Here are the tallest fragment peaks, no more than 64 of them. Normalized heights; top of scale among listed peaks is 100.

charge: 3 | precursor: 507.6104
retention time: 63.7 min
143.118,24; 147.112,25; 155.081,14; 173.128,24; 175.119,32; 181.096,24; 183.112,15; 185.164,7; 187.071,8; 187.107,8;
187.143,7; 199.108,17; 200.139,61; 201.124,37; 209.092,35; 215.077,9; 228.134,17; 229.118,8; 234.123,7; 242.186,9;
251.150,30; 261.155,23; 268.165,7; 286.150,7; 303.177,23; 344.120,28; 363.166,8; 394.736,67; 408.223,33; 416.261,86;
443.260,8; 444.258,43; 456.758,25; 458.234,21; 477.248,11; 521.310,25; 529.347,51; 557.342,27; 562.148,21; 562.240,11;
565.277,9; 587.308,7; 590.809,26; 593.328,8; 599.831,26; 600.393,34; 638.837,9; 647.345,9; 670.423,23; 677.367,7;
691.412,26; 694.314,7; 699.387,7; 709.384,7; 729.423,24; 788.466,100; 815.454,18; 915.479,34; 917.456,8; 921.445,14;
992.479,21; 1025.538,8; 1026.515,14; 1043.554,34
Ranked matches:
1. NILHQGQ(+0.98)EAILQR (prob. 0.95)
Calculated monoisotopic mass: 1519.8107 Da
Error: -0.9 ppm
Intensity explained: 35%
Protein: m7GpppX diphosphatase (DCPS, Q96C86)
Position in protein: 243-255
Peak labels: 175.119 y1, 200.139 a2, 228.134 b2, 286.150 y2-NH3, 303.177 y2, 416.261 y3, 529.347 y4, 590.809 y10^2, 600.393 y5, 638.837 y11-NH3^2, 647.345 y11^2, 729.423 y6, 915.479 y8, 921.445 b8, 992.479 b9, 1025.538 y9-H2O, 1026.515 y9-NH3, 1043.554 y9

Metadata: Sample: Homo sapiens. Conditions of this sample: strain: NB4; material: cells; medium: RPMI-1640; method: label-free nanoLC-MS/MS, Q Exactive, Top10 HCD. The protein sample was treated with trypsin for digestion. The fragmentation method was HCD.